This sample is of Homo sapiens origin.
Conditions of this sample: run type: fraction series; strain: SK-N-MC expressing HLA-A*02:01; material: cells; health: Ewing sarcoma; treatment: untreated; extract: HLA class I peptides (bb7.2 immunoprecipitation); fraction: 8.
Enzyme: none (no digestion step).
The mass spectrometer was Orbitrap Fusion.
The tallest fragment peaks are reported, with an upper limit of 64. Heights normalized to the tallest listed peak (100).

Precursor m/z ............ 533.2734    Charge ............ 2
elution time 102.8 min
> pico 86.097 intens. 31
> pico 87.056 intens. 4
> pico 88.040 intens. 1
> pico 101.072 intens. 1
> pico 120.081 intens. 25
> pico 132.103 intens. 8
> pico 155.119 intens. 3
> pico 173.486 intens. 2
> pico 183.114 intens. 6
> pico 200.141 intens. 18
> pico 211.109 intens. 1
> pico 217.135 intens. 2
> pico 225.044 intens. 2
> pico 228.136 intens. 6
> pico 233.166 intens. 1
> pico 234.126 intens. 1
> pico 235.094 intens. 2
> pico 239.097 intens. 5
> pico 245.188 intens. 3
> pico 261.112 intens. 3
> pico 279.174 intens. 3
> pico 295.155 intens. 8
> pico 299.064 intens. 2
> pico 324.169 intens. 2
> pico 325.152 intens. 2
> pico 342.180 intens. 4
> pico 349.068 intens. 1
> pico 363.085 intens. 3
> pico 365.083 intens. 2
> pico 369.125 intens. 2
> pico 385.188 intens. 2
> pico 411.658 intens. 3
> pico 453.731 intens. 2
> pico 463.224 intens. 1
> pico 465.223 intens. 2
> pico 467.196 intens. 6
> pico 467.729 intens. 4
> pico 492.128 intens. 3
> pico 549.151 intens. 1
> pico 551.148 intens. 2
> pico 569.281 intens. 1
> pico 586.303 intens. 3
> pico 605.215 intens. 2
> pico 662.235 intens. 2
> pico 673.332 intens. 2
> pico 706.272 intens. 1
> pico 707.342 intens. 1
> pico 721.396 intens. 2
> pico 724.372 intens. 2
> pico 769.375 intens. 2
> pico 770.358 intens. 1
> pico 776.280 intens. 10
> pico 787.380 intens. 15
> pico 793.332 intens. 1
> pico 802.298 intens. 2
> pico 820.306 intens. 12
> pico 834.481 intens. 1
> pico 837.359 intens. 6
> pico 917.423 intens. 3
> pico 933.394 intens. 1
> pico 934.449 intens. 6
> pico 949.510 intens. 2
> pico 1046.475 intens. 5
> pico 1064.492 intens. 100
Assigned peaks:
ion	m/z
L/I immonium	86.097
N immonium	87.056
a1	101.072
F immonium	120.081
y1	132.103
a2	200.141
b2-NH3	211.109
b2	228.136
y2	279.174
b3-H2O	324.169
b3-NH3	325.152
b3	342.180
y4-NH3	463.224
b5-NH3	569.281
b5	586.303
b6	673.332
y6-NH3	707.342
y6	724.372
b7-H2O	769.375
b7-NH3	770.358
b7	787.380
b8-NH3	917.423
b8	934.449
Peptide matches:
- QVNPFSNFL, 99%
Modifications: none | Calculated monoisotopic mass: 1064.5291 Da | Backbone bonds with an ion: 6 of 8 | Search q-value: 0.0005 | From protein: Lamina-associated polypeptide 2, isoforms beta/gamma (TMPO, P42167) | Residues: 438-446 | Precursor neutral mass: 1064.532 Da | Order not fixed by the main ion series: Q1-V2, P4-F5